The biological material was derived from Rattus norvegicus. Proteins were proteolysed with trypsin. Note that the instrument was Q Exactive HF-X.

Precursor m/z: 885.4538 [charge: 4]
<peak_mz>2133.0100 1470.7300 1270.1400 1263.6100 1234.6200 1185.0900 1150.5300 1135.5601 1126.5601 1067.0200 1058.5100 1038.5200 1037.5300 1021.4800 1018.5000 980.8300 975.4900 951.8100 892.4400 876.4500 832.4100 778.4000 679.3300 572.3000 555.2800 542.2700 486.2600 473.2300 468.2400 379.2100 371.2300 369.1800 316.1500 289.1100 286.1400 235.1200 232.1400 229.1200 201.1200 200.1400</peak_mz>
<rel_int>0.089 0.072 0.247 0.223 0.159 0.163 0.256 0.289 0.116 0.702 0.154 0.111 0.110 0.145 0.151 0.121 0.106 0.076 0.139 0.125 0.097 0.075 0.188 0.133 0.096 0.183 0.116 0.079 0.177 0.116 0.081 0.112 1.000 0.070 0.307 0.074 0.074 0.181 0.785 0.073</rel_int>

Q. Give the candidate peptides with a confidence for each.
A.
- TVDLGLSSNIAVVHPSLGDSANKLEENVHYFGR 99%

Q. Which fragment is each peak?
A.
316.1500: b_3
201.1200: b_2
1067.0200: y_19 2+
286.1400: DLG internal
1135.5601: y_20 2+
1150.5300: y_9
1270.1400: y_23 2+
1263.6100: y_10
679.3300: y_5
542.2700: y_4
229.1200: DL internal
468.2400: b_5-H2O
1185.0900: y_21 2+
1234.6200: y_22 2+
1058.5100: y_19-NH3 2+
1018.5000: y_18 2+
1021.4800: y_8
892.4400: y_7
980.8300: y_27 3+
1126.5601: y_20-H2O 2+
379.2100: y_3
486.2600: b_5
1037.5300: y_29 3+
832.4100: y_14 2+
555.2800: y_14 3+
2133.0100: y_19
371.2300: KLE internal
951.8100: y_26 3+
778.4000: y_6
232.1400: y_2
235.1200: HP internal
1470.7300: y_27 2+